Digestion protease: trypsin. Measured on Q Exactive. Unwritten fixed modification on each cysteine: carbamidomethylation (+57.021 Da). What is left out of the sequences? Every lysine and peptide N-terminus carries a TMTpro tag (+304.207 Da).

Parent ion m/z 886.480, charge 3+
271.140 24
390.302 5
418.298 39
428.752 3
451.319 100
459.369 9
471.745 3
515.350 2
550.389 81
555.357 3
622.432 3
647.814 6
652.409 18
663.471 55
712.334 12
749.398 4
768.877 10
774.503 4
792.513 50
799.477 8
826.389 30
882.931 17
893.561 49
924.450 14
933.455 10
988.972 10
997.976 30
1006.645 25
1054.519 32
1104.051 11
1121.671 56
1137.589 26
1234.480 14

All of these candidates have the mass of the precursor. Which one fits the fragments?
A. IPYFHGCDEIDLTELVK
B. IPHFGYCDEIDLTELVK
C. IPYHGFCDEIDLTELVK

Candidate B. b and y ions matched: 18 for A, 21 for B and 18 for C.

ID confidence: confident, 99%
Matched peaks: a1 (390.30), b1 (418.30), b5++ (428.75), y1 (451.32), b2 (515.35), y2 (550.39), b8++ (647.81), b3 (652.41), y3 (663.47), b9++ (712.33), b10++ (768.88), y4-H2O (774.50), y4 (792.51), b4 (799.48), b11++ (826.39), b12++ (882.93), y5 (893.56), b13-H2O++ (924.45), b13++ (933.46), b14-H2O++ (988.97), b14++ (997.98), y6 (1006.65), b15++ (1054.52), b16++ (1104.05), y7 (1121.67)